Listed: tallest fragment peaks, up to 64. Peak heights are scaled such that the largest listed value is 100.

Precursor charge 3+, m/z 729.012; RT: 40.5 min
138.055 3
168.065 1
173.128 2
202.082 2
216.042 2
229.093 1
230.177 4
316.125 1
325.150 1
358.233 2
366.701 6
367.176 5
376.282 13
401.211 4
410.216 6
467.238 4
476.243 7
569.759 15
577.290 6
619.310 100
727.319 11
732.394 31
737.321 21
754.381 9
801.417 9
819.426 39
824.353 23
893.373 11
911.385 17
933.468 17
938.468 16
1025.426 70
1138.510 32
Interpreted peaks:
y2	619.310
b7	1025.426
y4	819.426
b8	1138.510
y3	732.394
b5	824.353
b4	737.321
b6	911.385
y5	933.468
y1	376.282
b6-H2O	893.373
y4-H2O	801.417
b2	476.243
y3²⁺	366.701
b3	577.290
y4²⁺	410.216
y4-H2O²⁺	401.211
y5²⁺	467.238
Imm-Y(ph)	216.042
internal-SN	202.082
internal-NNS	316.125
internal-NN	229.093
Candidate sequences:
1. [TMT6plex]-MDTC[Carbamidomethyl]SSNLNNSIY[Phospho]K[TMT6plex] (prob. 0.99)
Calculated monoisotopic mass: 2183.9998 Da
Cleavages seen: 12 of 13

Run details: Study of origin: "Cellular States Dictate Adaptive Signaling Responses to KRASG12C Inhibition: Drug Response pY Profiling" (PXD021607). Sample species: Homo sapiens. Proteolysis: trypsin. The measurements were made on Q Exactive.